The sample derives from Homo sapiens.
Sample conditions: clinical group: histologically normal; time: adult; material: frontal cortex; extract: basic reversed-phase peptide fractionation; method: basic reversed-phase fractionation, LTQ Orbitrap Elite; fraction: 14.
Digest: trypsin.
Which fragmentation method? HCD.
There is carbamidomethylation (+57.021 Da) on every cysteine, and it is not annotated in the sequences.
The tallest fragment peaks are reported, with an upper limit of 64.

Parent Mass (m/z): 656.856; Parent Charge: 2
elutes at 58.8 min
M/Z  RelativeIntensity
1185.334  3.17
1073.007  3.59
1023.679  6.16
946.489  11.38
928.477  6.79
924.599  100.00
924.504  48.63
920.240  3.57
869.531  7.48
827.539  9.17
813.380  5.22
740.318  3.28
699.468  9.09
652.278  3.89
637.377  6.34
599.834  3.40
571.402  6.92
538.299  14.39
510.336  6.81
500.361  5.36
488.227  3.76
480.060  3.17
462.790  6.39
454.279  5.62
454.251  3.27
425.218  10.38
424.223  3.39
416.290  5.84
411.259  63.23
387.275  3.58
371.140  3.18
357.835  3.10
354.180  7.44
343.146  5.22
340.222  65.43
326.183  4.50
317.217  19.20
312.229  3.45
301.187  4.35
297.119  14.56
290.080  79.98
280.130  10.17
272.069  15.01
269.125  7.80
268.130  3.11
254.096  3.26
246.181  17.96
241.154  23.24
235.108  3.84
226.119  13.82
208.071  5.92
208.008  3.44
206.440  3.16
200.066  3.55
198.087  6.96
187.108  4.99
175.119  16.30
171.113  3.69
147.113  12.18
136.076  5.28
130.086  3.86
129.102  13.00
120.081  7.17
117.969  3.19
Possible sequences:
1. [Carbamyl]-N[Deamidated]MVPQQALVIR 99%
Formula: C56H97N17O17S | Calculated mass: 1311.6969 Da | Matched intensity: 20%
Peak assignments: 175.12: y1; 272.07: b2-H2O; 290.08: b2; 371.14: b3-H2O; 387.28: y3; 454.28: y8-NH3++; 462.79: y8++; 500.36: y4; 571.40: y5; 699.47: y6